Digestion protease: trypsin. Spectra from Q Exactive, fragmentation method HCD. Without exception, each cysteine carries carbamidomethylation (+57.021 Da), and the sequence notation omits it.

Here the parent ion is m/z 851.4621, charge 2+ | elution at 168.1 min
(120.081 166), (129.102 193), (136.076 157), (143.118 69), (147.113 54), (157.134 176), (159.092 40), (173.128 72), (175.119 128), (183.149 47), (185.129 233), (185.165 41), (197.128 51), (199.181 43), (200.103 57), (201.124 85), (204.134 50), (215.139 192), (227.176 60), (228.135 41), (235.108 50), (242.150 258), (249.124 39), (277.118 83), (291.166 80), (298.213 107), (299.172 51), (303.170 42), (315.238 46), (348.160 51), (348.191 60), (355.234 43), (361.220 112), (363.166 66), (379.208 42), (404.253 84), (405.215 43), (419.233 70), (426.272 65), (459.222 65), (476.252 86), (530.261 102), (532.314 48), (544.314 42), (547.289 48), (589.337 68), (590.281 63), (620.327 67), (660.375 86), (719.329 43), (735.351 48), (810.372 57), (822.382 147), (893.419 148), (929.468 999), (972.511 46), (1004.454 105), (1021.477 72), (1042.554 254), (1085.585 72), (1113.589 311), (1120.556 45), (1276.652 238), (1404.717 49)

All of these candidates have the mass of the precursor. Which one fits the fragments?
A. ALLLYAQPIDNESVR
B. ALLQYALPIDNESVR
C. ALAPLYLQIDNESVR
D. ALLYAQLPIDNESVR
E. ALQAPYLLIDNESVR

(B)
b and y ions matched to peaks: 7 for A, 13 for B, 4 for C, 10 for D and 4 for E.

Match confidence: very strong
Fragment ions:
929.468 y8
1113.589 y10
242.150 int. LQ
1042.554 y9
1276.652 y11
185.129 b2
157.134 a2
136.076 imm. Y
175.119 y1
361.220 y3
298.213 b3
476.252 int. LQYA
660.375 b6
589.337 b5
363.166 int. QYA
426.272 b4
348.191 int. YAL
227.176 int. LL
235.108 int. YA
1404.717 y12
719.329 y6
199.181 int. LL-CO
405.215 int. LQY
355.234 int. LLQ